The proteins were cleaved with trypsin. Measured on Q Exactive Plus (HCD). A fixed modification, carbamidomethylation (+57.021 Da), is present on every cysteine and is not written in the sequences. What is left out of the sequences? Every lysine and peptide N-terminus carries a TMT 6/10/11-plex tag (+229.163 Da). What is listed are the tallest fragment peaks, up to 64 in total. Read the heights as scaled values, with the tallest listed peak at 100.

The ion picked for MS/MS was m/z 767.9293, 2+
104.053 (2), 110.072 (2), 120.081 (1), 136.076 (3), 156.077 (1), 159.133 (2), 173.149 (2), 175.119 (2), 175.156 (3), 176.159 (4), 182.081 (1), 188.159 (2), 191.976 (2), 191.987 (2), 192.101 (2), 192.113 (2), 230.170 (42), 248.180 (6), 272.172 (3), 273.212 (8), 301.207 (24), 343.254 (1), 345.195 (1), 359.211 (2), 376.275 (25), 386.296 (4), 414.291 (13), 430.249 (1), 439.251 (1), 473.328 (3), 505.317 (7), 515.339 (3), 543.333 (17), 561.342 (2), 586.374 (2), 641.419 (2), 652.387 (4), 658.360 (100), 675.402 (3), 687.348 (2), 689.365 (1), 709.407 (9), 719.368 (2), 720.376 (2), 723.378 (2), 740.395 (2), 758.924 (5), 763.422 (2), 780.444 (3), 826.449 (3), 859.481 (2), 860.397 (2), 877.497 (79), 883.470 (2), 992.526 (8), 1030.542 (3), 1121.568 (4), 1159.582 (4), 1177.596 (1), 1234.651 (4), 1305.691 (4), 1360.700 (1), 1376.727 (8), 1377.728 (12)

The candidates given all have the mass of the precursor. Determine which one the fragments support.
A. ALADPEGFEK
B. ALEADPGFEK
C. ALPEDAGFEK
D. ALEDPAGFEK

D: ALEDPAGFEK. Matches among the b and y ions: 12 for A, 14 for B, 13 for C and 18 for D.

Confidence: 99%
Annotated peaks: immonium F at 120.081, cleaved tag at 230.170, a1 at 273.212, b1 at 301.207, y1 at 376.275, a2 at 386.296, b2 at 414.291, y6-H2O++ at 430.249, y6++ at 439.251, y2 at 505.317, a3 at 515.339, b3 at 543.333, y3 at 652.387, b4 at 658.360, y4 at 709.407, parent-H2O++ at 758.924, y5-NH3 at 763.422, y5 at 780.444, b6 at 826.449, y6-H2O at 859.481, y6 at 877.497, b7 at 883.470, y7 at 992.526, b8 at 1030.542, y8 at 1121.568, b9 at 1159.582, y9 at 1234.651